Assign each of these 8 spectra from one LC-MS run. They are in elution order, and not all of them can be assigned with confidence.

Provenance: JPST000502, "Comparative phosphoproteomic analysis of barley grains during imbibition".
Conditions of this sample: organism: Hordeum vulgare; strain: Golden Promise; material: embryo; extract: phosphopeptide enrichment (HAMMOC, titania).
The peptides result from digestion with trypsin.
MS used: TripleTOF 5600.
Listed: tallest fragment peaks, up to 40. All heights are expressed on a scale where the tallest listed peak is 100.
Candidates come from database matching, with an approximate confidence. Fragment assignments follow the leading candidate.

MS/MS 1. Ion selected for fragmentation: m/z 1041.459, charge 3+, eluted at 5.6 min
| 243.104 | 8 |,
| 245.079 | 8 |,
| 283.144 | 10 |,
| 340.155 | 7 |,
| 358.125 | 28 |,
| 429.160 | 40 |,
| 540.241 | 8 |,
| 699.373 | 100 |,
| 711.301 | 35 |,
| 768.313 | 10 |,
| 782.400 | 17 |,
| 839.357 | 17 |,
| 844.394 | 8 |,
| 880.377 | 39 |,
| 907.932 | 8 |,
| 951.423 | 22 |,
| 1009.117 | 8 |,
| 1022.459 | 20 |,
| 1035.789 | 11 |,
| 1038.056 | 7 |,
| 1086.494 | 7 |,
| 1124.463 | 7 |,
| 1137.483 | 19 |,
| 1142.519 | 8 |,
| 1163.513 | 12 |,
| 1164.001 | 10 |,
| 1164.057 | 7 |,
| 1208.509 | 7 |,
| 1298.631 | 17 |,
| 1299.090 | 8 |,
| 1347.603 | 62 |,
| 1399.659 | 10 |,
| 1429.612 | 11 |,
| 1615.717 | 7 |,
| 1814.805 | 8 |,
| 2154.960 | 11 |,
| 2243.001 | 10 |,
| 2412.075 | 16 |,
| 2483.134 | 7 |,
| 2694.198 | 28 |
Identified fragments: 699.373 y7, 1347.603 y28^2, 429.160 b4, 880.377 y8, 711.301 b7, 358.125 b3, 2694.198 y28, 951.423 y9, 1022.459 y10, 1137.483 y11, 1298.631 y28-98^2, 782.400 y8-98, 839.357 b9, 2412.075 y25, 1163.513 b25-98^2, 1035.789 parent-17^3, 1429.612 b15, 2154.960 y22, 768.313 b8, 2243.001 b24, 1299.090 y27^2, 245.079 internal ED, 540.241 internal PNAGAE, 1142.519 y23^2, 1086.494 b23^2, 1208.509 y12, 1124.463 b12, 2483.134 y26
Leading candidate: (ac)-AEDAPNAGAEGVHPAPTEASADAAT(ph)PPASAEK
Probability correct: 98%
Modified residues: acetylation on the N-terminus and phosphorylation on T25

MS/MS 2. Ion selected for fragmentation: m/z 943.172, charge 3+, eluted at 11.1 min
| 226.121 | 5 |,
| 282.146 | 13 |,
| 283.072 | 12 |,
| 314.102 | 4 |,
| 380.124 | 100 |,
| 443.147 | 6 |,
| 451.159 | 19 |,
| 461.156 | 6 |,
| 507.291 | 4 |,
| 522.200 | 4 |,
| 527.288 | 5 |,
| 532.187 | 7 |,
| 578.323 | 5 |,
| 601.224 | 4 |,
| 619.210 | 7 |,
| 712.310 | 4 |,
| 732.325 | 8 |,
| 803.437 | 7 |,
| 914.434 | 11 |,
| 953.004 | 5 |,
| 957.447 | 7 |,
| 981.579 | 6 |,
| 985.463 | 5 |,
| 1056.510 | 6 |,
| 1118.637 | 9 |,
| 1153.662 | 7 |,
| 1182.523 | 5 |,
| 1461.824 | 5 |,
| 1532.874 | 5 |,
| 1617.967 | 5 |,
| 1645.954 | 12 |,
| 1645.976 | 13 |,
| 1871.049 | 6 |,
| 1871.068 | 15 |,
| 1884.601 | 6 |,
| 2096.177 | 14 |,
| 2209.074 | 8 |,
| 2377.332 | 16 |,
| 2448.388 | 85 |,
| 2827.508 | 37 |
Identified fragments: 380.124 y3, 2448.388 b23, 2827.508 parent, 451.159 y4, 2377.332 b22, 1871.068 b17, 2096.177 b19, 282.146 y3-98, 1645.954 b15, 283.072 y2, 1118.637 b10, 732.325 y7, 957.447 y9, 1153.662 b21^2, 981.579 b9, 1617.967 a15, 226.121 internal PQ, 1461.824 b13, 1532.874 b14, 522.200 y5, 507.291 internal PQPLA
Leading candidate: RLSAAQLLQHPFVALPQPQPLAAPPS(ph)
Probability correct: 90%
Modified residues: phosphorylation on S26

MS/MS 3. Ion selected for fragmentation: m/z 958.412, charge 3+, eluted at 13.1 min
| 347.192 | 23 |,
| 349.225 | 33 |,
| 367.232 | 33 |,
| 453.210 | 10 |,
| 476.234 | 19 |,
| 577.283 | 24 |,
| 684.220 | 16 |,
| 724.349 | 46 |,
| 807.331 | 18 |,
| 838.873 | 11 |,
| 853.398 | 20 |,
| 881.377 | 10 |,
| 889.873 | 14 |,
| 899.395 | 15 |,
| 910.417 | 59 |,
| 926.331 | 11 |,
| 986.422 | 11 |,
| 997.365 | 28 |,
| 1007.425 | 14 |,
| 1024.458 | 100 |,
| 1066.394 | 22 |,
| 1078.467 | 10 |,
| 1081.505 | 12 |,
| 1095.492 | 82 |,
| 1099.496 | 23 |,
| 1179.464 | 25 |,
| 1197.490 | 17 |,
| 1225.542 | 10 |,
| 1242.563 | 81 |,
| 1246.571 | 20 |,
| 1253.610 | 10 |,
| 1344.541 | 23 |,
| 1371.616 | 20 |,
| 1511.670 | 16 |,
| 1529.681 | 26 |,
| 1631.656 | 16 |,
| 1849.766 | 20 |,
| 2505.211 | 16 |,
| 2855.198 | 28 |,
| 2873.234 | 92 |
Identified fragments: 1024.458 y9, 1095.492 y10, 1242.563 y11, 910.417 y8, 724.349 y6, 997.365 b12, 1529.681 y14, 1179.464 b14-18, 577.283 y5, 1099.496 b14-98, 1344.541 b15, 347.192 y3, 1066.394 b13-18, 1246.571 b15-98, 1371.616 y12, 853.398 y7, 1849.766 b20, 476.234 y4, 1197.490 b14, 684.220 b7, 1511.670 y14-18, 1631.656 b18, 899.395 b12-98, 1007.425 y9-17, 986.422 b13-98, 838.873 y15^2, 926.331 b11, 881.377 y26^3, 1078.467 y10-17, 1225.542 y11-17
Leading candidate: SGSGS(ph)LDGGGAASLFGTEFANGEFTEAEK
Probability correct: 45%
Not ruled out: SGS(ph)GSLDGGGAASLFGTEFANGEFTEAEK (35%); S(ph)GSGSLDGGGAASLFGTEFANGEFTEAEK (15%)
Same sequence; the site is what is uncertain.

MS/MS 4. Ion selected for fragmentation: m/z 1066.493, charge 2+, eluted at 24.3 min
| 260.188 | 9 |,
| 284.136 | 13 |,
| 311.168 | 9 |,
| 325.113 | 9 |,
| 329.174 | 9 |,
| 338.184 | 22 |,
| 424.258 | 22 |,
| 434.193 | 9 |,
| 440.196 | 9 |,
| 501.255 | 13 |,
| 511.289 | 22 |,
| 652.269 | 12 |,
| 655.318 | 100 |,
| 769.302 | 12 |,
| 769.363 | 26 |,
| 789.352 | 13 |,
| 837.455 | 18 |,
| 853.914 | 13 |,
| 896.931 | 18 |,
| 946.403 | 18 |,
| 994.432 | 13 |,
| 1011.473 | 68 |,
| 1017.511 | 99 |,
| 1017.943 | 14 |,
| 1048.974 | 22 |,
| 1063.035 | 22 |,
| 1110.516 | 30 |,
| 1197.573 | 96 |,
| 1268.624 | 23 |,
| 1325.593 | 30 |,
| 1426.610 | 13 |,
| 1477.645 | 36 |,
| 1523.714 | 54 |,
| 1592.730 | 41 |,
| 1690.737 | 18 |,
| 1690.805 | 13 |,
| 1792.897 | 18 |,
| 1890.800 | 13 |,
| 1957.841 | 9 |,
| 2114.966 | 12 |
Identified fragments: 655.318 y5, 1017.511 parent-98^2, 1197.573 y10, 1011.473 y8, 1523.714 y14, 1592.730 y15-98, 1477.645 b14, 1110.516 y9, 769.363 y6, 1268.624 y11, 338.184 y2, 424.258 b4-18, 511.289 b5-98, 1690.737 y15, 837.455 b9-98, 896.931 y17-98^2, 501.255 y3, 789.352 b7-18, 994.432 y8-17, 1957.841 b18, 311.168 b3-18
Leading candidate: IQSIS(ph)PTGASVQNNPGYYR
Probability correct: 90%
Not ruled out: IQS(ph)ISPTGASVQNNPGYYR (5%)
Same sequence; the site is what is uncertain.
Modified residues: phosphorylation on S5

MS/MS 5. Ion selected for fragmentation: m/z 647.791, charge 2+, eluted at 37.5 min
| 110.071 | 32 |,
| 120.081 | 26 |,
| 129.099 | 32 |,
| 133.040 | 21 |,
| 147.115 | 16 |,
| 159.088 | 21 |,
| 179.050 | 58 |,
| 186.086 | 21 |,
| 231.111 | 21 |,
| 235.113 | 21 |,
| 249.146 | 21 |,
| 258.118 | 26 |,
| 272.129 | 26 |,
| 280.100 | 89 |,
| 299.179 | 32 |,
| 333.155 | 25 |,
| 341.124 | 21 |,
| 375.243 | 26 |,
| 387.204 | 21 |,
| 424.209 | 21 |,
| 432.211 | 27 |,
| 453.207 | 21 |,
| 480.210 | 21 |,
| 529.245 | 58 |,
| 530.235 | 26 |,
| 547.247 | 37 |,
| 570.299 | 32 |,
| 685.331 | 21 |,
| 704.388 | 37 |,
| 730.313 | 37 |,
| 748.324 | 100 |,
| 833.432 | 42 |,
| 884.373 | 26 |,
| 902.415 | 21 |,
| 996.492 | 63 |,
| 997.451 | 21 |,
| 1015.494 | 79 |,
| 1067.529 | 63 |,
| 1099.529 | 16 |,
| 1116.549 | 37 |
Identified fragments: 748.324 y7, 280.100 y2, 1015.494 b10, 179.050 y1, 529.245 b5-18, 547.247 b5, 730.313 y7-18, 1116.549 b11, 120.081 Imm-F, 530.235 b5-17, 884.373 b9-18, 333.155 b3, 902.415 b9, 480.210 y4, 1099.529 b11-17
Leading candidate: QFGVDPGNSLTC(cam)
Probability correct: 99%
Modified residues: carbamidomethylation on C12

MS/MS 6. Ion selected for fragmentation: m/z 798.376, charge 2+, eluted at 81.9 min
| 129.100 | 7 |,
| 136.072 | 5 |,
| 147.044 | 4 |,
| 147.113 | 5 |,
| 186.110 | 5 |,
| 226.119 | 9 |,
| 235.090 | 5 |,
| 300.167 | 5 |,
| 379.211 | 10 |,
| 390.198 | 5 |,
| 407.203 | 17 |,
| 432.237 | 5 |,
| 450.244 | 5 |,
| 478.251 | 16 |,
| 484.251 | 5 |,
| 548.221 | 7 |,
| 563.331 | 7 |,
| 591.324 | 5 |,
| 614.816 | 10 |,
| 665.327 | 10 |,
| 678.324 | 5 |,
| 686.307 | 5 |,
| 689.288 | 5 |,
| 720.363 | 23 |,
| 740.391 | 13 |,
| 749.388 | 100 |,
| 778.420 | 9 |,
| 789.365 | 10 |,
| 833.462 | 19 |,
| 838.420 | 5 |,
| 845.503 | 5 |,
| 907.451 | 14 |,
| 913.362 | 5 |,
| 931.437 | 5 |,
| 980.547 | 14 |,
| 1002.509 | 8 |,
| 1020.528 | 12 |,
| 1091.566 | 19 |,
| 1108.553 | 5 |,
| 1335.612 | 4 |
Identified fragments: 749.388 parent-98^2, 720.363 b7-98, 833.462 b8-98, 1091.566 y9, 407.203 b4-98, 907.451 y7, 1020.528 y8, 614.816 y10^2, 665.327 y5, 789.365 parent-18^2, 778.420 y6, 1002.509 y8-18, 147.113 y1, 390.198 y3, 591.324 b6-98, 931.437 b8, 1335.612 b11
Leading candidate: S(ph)LSHALEIFQENK
Probability correct: 65%
Not ruled out: SLS(ph)HALEIFQENK (30%)
Same sequence; the site is what is uncertain.

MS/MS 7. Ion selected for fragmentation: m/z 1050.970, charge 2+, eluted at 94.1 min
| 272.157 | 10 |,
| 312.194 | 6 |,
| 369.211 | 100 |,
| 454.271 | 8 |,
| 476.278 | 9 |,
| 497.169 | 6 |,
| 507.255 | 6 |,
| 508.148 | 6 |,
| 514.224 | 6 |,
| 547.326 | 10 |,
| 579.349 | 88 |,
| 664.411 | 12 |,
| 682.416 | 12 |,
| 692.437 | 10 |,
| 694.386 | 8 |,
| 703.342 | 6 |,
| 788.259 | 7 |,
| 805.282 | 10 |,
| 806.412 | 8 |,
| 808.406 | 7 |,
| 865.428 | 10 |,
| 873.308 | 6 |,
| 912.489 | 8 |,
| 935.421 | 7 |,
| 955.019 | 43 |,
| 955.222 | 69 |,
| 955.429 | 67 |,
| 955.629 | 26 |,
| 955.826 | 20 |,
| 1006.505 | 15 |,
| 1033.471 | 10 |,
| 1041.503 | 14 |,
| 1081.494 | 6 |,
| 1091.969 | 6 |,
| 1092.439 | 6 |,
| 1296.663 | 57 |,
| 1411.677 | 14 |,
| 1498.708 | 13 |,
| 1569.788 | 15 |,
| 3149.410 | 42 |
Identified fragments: 1296.663 y12, 1411.677 y13, 1498.708 y14, 547.326 y5, 805.282 b8, 476.278 y4, 694.386 y6, 912.489 y8, 788.259 b8-17
Leading candidate: QNDSSASDPSAEAFFASTLR
Probability correct: 90%
Modified residues: none

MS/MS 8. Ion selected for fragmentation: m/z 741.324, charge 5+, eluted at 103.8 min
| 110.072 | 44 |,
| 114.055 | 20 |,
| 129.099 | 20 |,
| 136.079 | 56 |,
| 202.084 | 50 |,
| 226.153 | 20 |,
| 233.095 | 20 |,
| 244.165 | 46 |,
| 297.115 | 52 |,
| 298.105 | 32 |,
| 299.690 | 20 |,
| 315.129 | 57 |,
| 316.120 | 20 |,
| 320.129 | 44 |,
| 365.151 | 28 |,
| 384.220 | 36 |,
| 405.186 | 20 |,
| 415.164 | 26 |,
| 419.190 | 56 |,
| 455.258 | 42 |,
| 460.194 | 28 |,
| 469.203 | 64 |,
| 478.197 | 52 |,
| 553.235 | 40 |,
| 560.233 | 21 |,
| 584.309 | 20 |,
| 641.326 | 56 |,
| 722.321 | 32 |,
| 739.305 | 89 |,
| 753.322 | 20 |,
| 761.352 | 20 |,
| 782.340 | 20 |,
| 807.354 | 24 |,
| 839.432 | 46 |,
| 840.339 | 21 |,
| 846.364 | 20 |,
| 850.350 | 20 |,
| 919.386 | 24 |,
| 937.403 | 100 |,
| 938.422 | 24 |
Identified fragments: 937.403 y9, 739.305 y7, 469.203 y9^2, 315.129 b3, 136.079 Imm-Y, 641.326 y7-98, 478.197 b4, 297.115 b3-18, 244.165 y2, 839.432 y9-98, 110.072 Imm-H, 455.258 y5-98, 553.235 y5, 384.220 y4-98, 298.105 b3-17, 460.194 y9-18^2, 919.386 y9-18, 840.339 y8, 560.233 b5-17, 233.095 y4-17^2, 584.309 y6-98, 114.055 b1, 226.153 y2-18
Leading candidate: (ac)-ASNYVDTTGEEGRFHTHGHHSNSTTPTGEAAS(ph)PK
Probability correct: 90%
Modified residues: acetylation on the N-terminus and phosphorylation on S32